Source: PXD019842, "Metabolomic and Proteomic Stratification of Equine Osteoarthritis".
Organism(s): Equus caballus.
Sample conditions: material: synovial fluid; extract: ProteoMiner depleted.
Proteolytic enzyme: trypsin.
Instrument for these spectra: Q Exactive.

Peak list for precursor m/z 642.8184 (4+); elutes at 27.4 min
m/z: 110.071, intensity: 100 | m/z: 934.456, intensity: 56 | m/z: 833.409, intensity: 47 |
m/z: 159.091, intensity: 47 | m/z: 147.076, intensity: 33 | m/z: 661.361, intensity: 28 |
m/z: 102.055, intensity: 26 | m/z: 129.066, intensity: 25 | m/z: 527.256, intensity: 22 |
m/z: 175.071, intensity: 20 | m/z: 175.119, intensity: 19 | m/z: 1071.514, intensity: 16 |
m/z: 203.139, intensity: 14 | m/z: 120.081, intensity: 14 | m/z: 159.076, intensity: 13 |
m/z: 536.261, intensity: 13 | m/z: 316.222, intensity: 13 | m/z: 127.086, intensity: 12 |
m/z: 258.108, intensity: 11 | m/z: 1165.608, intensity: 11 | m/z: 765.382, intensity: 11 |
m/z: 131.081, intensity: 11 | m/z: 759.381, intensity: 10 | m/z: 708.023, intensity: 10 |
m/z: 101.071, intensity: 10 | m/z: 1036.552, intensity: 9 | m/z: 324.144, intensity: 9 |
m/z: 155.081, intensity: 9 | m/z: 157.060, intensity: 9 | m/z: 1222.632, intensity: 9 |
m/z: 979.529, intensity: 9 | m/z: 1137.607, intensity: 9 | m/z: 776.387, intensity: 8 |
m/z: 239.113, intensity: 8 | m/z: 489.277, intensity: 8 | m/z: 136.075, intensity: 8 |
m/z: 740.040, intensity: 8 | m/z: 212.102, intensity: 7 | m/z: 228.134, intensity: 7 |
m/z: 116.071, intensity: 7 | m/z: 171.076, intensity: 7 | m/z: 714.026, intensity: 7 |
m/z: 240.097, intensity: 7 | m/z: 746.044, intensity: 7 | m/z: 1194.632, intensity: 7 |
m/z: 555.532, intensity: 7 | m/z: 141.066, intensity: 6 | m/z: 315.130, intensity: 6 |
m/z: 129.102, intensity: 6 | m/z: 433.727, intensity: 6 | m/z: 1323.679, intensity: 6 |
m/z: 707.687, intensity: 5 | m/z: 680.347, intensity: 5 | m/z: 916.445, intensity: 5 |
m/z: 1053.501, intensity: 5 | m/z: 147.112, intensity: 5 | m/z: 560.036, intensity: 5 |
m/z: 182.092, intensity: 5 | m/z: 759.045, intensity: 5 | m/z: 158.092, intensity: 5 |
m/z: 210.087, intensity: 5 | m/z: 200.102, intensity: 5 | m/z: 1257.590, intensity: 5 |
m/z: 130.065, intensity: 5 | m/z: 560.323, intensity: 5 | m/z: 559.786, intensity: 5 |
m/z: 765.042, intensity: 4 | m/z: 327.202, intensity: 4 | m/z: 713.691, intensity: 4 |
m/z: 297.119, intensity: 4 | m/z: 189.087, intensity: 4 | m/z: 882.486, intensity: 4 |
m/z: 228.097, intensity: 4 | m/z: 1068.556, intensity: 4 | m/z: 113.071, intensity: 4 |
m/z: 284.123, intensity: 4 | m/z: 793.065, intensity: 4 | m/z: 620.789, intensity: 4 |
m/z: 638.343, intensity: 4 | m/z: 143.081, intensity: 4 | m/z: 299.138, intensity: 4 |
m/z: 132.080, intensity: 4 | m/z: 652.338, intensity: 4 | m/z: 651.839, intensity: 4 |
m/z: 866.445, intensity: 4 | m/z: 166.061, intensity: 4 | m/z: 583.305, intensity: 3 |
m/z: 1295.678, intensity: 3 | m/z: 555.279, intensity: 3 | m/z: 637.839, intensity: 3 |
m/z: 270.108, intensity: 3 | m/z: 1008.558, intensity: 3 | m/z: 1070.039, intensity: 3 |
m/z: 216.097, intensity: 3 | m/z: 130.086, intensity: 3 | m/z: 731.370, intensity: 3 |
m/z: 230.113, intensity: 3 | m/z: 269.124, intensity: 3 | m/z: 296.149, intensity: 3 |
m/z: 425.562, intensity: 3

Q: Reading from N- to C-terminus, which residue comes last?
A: Arginine (R)

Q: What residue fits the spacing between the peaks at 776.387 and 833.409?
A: That is a gap of 57.022, so it matches glycine (G) (residue mass 57.021).

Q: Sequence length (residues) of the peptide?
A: 24 residues long.

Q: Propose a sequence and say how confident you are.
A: SSTGPGEQLRNALWHTGDTASQVR
Estimated confidence: 99%

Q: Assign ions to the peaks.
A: {"101.071": "imm(Q)", "102.055": "imm(E)", "110.071": "imm(H)", "127.086": "internal GP-CO", "131.081": "internal TG-CO", "141.066": "internal TG-H2O", "147.076": "a2", "155.081": "internal GP", "157.060": "b2-H2O", "158.092": "y1-NH3", "159.076": "internal TG", "159.091": "imm(W)", "171.076": "internal ST-H2O", "175.071": "b2", "175.119": "y1", "189.087": "internal ST", "212.102": "internal GPG", "216.097": "internal SQ", "228.134": "internal QV", "239.113": "internal HT", "258.108": "b3-H2O", "284.123": "internal PGE", "296.149": "internal WH-CO", "315.130": "b4-H2O", "324.144": "internal WH", "489.277": "y4", "527.256": "y10-H2O 2+", "536.261": "y10 2+", "620.789": "y11-NH3 2+", "661.361": "y6", "713.691": "y19 3+", "714.026": "y19 3+ 13C", "746.044": "y20 3+", "776.387": "y7", "833.409": "y8", "916.445": "y9-H2O", "934.456": "y9", "1053.501": "y10-H2O", "1070.039": "y19 2+", "1071.514": "y10", "1257.590": "y11"}